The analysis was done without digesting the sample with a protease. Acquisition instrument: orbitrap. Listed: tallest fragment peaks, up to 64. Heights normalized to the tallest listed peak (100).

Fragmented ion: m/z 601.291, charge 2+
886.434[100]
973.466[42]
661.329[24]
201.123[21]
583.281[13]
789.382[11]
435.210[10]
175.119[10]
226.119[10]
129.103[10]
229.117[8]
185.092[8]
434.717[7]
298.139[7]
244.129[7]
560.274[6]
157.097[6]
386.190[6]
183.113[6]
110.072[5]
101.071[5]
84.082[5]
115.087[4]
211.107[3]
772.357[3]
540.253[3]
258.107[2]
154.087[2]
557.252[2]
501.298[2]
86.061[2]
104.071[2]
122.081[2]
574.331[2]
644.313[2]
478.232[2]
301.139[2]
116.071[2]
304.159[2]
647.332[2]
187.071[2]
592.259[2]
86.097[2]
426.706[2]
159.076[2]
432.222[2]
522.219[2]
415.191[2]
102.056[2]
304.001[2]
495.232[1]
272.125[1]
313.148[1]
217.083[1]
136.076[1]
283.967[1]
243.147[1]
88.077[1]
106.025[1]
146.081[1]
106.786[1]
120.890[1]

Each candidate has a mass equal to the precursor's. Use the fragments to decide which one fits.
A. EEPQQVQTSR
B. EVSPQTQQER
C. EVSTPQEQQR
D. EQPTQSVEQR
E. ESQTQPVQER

The peptide is EVSPQTQQER (B). Matches (b and y ions) = 1 for A, 9 for B, 5 for C, 3 for D and 4 for E.

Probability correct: 90%
Fragment ions: {"y1+": 175.12, "y2+": 304.16, "y3+": 432.22, "y4+": 560.27, "y5+": 661.33, "y6+": 789.38, "y7+": 886.43, "y8+": 973.47, "b2+": 229.12, "y3-NH3+": 415.19, "y6-NH3+": 772.36, "y6-H2O++": 386.19, "y7-H2O++": 434.72, "y7-NH3++": 435.21, "y8-H2O++": 478.23, "b2-H2O+": 211.11, "b3-H2O+": 298.14, "a1+": 102.06, "a2+": 201.12, "internal-SP-CO": 157.10, "internal-SP": 185.09, "internal-PQ": 226.12, "internal-QE": 258.11, "internal-SPQ": 313.15, "internal-PQTQQ": 583.28, "immonium Q": 101.07}